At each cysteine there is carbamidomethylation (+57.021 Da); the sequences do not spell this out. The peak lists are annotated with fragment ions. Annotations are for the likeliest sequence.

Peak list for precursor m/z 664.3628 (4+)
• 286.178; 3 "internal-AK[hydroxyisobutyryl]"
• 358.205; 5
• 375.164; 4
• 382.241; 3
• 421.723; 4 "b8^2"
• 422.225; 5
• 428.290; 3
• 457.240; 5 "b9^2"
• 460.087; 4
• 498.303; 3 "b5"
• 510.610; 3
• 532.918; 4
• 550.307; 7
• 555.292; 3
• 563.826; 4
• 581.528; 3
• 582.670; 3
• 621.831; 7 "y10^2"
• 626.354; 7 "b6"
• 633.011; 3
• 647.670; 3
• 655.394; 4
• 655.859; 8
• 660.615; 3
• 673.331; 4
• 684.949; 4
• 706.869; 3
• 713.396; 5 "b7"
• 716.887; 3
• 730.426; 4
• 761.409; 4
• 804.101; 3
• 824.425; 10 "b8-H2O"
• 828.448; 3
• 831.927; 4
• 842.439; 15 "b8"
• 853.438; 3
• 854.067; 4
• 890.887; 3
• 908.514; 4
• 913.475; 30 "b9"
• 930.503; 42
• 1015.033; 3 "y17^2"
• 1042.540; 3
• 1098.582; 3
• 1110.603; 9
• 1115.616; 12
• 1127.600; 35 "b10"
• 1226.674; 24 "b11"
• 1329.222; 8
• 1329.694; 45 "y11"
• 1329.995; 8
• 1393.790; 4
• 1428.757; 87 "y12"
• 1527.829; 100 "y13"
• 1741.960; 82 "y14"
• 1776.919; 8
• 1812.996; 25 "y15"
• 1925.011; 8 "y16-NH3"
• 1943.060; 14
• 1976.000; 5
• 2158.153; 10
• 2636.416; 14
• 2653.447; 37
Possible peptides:
1. KVQAAQSEAK[hydroxyisobutyryl]VVSQYHELVVQAR, uncertain

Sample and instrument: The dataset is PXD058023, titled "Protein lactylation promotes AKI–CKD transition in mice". Source organism: Mus musculus. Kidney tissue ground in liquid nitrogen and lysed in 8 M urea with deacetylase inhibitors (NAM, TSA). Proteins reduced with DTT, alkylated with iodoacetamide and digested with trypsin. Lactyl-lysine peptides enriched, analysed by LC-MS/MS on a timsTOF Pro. Protein cleavage by trypsin. Acquisition was done on timsTOF Pro. The software merged each recognised isotope cluster into one peak at charge 1.